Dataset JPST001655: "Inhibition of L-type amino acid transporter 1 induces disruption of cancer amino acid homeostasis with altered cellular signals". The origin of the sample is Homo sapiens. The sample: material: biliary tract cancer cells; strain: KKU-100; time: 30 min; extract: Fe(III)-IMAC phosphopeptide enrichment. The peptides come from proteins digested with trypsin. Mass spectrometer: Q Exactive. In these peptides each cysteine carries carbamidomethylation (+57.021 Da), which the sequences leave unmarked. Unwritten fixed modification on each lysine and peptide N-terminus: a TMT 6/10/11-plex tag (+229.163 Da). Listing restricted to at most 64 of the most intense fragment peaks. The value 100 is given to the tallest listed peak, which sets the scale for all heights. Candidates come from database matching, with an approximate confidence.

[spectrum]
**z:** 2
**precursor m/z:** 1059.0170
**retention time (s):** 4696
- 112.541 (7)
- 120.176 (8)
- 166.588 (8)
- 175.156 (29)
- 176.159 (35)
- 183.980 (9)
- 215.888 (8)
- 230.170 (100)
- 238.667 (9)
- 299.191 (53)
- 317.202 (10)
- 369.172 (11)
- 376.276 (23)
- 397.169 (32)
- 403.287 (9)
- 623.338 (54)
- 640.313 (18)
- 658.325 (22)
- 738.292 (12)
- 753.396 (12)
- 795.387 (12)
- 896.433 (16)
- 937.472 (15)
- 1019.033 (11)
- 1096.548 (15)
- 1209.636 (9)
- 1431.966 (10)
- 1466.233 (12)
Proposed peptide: S[+79.9663]PEDLGLSLTGDSCK
How sure: confident
Formula: C80[13C]8H148N19[15N]2O34PS; Bond coverage: 8 of 14; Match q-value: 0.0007; Organism: Homo sapiens; Neutral mass: 2116.019 Da; Termini: one end was not made by the enzyme; Residues whose order the peaks leave open: P2-D4, L5-G6, S8-L9, G11-D12, S13-C14
Annotation: 230.170 -> tag ion | 369.172 -> a1 | 376.276 -> y1 | 397.169 -> b1 | 623.338 -> y3 | 640.313 -> b4-H3PO4 | 738.292 -> b4 | 753.396 -> b5-H3PO4 | 795.387 -> y5 | 896.433 -> y6 | 1096.548 -> y8 | 1209.636 -> y9